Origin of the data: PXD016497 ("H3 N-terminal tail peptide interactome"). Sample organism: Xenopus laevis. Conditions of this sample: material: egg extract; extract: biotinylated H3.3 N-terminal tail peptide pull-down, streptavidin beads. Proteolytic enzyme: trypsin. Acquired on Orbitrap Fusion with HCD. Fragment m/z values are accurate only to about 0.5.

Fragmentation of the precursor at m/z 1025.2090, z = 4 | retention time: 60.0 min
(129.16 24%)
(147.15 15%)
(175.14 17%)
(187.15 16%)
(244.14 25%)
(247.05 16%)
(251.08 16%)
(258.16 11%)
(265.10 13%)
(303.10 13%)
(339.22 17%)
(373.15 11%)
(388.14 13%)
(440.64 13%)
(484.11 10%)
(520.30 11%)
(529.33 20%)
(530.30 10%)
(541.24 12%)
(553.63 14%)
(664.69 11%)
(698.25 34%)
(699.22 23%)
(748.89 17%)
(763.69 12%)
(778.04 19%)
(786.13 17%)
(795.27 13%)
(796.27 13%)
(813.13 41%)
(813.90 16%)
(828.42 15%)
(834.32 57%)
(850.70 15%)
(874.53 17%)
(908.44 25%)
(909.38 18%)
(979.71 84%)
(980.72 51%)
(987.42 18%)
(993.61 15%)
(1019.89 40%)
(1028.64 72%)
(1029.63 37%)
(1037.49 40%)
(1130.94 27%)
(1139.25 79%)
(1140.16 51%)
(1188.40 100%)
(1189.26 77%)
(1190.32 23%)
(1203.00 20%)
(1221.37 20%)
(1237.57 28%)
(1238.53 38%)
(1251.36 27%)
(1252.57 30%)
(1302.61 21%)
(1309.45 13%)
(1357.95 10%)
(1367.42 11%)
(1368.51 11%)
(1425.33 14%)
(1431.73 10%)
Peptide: TIGHSSDPLQSEDQEVGFDPLQSDTGKQEEFS(+79.97)PEKR
Reliability: uncertain, 55%
Could also be: TIGHSSDPLQSEDQEVGFDPLQS(+79.97)DTGKQEEFSPEKR [outside chance, 15%]; TIGHSSDPLQSEDQEVGFDPLQSDT(+79.97)GKQEEFSPEKR [outside chance, 10%]; something else [outside chance, 20%]
Precursor neutral mass: 4096.807 Da
Fragment assignments (first sequence): y1 at 175.14 | a2 at 187.15 | a3 at 244.14 | y2 at 303.10 | y4 at 529.33 | b7 at 698.25 | b8 at 795.27 | b15^2+ at 813.13 | y7-H3PO4 or y15-H3PO4^2+ at 874.53 | b9 at 908.44 | b9 isotope at 909.38 | y17-H3PO4^2+ or y16^2+ at 979.71 | y17^2+ at 1028.64 | y20-H3PO4^2+ at 1139.25 | y20^2+ at 1188.40 | y21^2+ at 1237.57 | b12 at 1252.57 | b13 at 1367.42 | b13 isotope at 1368.51